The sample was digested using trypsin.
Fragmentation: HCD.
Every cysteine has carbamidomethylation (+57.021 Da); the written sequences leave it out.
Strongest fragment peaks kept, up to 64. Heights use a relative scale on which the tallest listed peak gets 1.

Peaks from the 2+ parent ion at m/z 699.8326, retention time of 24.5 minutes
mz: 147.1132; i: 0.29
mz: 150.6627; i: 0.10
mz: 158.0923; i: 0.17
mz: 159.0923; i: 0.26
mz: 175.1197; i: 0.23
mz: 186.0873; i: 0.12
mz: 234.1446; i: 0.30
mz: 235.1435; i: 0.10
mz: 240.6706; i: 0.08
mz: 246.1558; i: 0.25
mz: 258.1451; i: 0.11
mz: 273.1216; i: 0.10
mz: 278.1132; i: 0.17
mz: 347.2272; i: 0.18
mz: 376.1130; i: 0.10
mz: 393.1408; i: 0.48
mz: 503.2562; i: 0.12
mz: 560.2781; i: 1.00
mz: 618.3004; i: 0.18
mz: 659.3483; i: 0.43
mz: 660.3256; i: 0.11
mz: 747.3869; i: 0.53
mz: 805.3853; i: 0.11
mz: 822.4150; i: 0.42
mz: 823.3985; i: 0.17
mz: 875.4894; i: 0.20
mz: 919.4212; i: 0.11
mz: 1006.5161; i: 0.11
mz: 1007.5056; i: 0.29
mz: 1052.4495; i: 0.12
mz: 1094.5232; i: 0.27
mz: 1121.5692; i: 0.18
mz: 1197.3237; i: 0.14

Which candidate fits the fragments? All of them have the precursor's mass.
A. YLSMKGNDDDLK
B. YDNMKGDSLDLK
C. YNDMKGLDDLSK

YNDMKGLDDLSK, candidate C. Matched fragment ions of the b and y series: 2 for A, 6 for B and 11 for C.

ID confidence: almost certain
Peak identities:
747.3869  y(7)
393.1408  b(3)
234.1446  y(2)
147.1132  y(1)
875.4894  y(8)
347.2272  y(3)
1121.5692  y(10)
618.3004  y(11)(2+)
278.1132  b(2)
1052.4495  b(9)
1006.5161  y(9)
376.1130  b(3)-NH3